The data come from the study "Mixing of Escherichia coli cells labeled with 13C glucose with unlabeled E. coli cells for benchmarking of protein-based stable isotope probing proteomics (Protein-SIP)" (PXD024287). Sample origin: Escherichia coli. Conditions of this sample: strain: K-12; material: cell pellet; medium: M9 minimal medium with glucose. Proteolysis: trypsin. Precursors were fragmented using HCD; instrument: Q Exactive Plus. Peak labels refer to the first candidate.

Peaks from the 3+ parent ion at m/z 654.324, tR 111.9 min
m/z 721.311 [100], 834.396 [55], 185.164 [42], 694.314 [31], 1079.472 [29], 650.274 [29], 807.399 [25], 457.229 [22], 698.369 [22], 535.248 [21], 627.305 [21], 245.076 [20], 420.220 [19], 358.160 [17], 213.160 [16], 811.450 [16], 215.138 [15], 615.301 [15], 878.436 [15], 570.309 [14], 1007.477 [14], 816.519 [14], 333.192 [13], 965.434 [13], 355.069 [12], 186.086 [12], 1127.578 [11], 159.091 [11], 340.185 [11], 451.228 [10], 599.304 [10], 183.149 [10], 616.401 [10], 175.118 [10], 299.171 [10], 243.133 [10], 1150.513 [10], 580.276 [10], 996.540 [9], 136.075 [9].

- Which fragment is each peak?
  333.192 [y2], 420.220 [y3], 535.248 [y4], 650.274 [y5], 721.311 [y6], 834.396 [y7], 965.434 [y8], 1079.472 [y9], 1150.513 [y10], 213.160 [b2], 457.229 [b4], 570.309 [b5], 698.369 [b6], 811.450 [b7], 996.540 [b9], 1127.578 [b10], 185.164 [a2], 186.086 [internal AN], 245.076 [internal DE], 299.171 [internal LAN], 358.160 [internal DEI], 159.091 [imm. W]

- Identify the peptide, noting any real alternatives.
  1. LVDEIQLANMLADDSWK [90%]
Probable co-eluting peptide: LESGDLPLEEALNEFER [z=3] - 175.118 [y1], 243.133 [b2], 451.228 [y3], 694.314 [y5], 807.399 [y6], 878.436 [y7], 1007.477 [y8]